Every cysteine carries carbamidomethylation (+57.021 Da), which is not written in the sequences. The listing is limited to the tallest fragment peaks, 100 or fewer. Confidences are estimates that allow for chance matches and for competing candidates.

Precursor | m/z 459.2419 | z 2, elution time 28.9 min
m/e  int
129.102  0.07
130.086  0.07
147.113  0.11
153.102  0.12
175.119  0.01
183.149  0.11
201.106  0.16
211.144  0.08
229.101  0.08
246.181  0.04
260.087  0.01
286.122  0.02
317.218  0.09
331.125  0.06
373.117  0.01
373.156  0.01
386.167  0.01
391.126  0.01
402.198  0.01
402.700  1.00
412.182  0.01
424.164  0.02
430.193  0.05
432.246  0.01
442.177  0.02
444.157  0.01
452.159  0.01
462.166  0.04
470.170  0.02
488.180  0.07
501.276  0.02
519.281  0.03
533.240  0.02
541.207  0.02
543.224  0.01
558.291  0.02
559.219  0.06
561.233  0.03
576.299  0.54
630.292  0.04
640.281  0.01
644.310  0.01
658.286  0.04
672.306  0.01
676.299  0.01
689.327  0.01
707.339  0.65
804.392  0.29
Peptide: LPMGSDAVK
Est. probability: 99%
Elemental formula: C39H68N10O13S
Mass error: +0.5 ppm
Share of listed intensity explained: 86%
Protein's organism: Homo sapiens
Neutral mass: 916.469 Da
Order taken from the database: none
Peak labels:
147.11 → y1
246.18 → y2
317.22 → y3
432.25 → y4
519.28 → y5
576.30 → y6
707.34 → y7
804.39 → y8
402.70 → y8²⁺
211.14 → b2
672.31 → b7
129.10 → y1-H2O
130.09 → y1-NH3
558.29 → y6-H2O
689.33 → y7-H2O
183.15 → a2
644.31 → a7
201.11 → int. PM-CO
229.10 → int. PM
260.09 → int. GSD
286.12 → int. PMG
331.13 → int. GSDA
373.16 → int. PMGS
391.13 → int. MGSD
488.18 → int. PMGSD
559.22 → int. PMGSDA

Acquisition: Source organism: Homo sapiens. Peptide fragmentation: HCD.